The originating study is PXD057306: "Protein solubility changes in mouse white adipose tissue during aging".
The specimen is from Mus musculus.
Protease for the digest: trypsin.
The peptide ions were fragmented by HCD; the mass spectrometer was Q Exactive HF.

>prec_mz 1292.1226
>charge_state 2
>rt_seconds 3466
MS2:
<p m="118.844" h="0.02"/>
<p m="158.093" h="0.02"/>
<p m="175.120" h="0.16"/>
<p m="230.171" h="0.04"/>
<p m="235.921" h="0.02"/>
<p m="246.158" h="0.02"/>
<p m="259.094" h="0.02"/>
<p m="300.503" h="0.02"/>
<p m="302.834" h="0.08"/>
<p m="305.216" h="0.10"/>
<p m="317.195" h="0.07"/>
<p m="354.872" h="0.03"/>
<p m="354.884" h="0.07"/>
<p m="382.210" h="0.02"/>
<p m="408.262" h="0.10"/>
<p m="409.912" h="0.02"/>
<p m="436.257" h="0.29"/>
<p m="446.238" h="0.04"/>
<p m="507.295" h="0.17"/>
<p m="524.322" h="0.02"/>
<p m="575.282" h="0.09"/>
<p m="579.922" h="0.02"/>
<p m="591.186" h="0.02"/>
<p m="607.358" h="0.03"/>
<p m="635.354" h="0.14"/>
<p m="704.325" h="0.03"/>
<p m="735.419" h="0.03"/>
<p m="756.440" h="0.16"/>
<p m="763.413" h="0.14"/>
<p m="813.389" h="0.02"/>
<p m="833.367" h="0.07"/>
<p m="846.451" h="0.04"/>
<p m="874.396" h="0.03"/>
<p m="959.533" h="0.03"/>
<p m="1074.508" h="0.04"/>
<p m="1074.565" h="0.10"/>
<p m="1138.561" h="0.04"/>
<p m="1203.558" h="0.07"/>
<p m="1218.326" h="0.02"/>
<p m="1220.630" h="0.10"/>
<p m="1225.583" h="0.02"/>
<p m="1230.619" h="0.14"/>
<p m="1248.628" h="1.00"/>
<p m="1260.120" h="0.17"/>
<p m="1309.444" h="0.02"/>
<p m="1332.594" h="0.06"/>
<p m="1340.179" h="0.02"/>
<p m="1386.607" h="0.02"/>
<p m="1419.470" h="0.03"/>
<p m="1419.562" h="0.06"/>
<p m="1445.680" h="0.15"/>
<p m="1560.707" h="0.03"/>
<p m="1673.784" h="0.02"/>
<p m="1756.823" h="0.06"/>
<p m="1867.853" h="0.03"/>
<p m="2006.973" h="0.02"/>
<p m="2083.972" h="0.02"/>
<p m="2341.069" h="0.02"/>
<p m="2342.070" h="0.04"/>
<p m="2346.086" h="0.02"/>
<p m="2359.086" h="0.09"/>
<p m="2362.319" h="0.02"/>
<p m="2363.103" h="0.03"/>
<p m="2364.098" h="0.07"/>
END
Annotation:
y1	175.120
y2	246.158
y3	317.195
y4	446.238
y5	575.282
y6	704.325
y7	833.367
y9	1074.508
y10	1203.558
y11	1332.594
y12	1445.680
y13	1560.707
y14	1673.784
b1	436.257
b2	507.295
b3	635.354
b4	763.413
b7	1138.561
y1-NH3	158.093
y15-CH4SO	1756.823
b5-CH4SO	846.451
b6-CH4SO	959.533
b7-CH4SO	1074.565
a1	408.262
a3	607.358
a4	735.419
prec-CH4SO^2	1260.120
whole tag	305.216
ID: [+304.2071]-MAQQM[+15.9949]LDLEEQLEEEEAAR
Assignment confidence: very strong, 99%
Monoisotopic mass: 2582.2165 Da
Intensity explained: 49%
Taxon: Mus musculus
Precursor neutral mass: 2582.231 Da